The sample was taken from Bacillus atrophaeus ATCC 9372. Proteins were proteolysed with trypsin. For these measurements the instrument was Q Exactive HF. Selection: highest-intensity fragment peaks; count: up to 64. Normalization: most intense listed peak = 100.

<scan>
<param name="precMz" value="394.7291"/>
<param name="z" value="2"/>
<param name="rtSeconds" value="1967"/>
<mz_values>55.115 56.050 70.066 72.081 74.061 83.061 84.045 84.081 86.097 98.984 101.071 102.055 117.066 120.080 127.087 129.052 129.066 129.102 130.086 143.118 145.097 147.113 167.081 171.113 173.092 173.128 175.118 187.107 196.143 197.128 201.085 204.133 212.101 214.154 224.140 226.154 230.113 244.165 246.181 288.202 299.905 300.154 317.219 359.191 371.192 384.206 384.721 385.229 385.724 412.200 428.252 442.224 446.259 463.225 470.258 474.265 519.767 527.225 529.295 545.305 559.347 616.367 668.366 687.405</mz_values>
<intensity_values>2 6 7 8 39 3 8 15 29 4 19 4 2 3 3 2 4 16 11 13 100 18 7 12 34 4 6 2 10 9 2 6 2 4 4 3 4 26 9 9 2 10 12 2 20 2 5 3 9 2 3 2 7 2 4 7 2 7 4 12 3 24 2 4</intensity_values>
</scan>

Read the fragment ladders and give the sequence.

A neutral mass of 787.444 Da follows from the precursor at m/z 394.7291 with charge 2+.

Here is the y series, read from the C-terminus and starting from water plus a proton (19.018):
y1 147.113: +128.095 = K
y2 246.181: +99.068 = V
y3 317.219: +71.038 = A
y4 446.259: +129.040 = E
y5 559.347: +113.088 = L/I
y6 616.367: +57.020 = G
y7 687.405: +71.038 = A
Difference between MH+ and the last y ion: 101.05 = T

b ions read from the N-terminal end; the starting point is a proton (1.007):
b2 173.092: +172.085 = a gap that may be A + T (this step gives no order)
b3 230.113: +57.021 = G

Calculated mass 787.444 Da; matched peptide TAGLEAVK. The masses do not tell L from I, so that choice is not read from the ladders.

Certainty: 0.99
Peaks accounted for:
- Imm-V, 72.081
- a1, 74.061
- Imm-E-H2O, 84.045
- Imm-K-NH3, 84.081
- Imm-L/I, 86.097
- internal AG-CO, 101.071
- Imm-E, 102.055
- internal AG, 129.066
- y1-H2O, 129.102
- y1-NH3, 130.086
- internal GL-CO, 143.118
- a2, 145.097
- y1, 147.113
- internal GL, 171.113
- b2, 173.092
- internal EA, 201.085
- b3-H2O, 212.101
- b3, 230.113
- y2, 246.181
- internal GLE, 300.154
- y3, 317.219
- internal AGLE, 371.192
- precursor-H2O++, 385.724
- y4-H2O, 428.252
- y4, 446.259
- y5, 559.347
- y6, 616.367
- y7, 687.405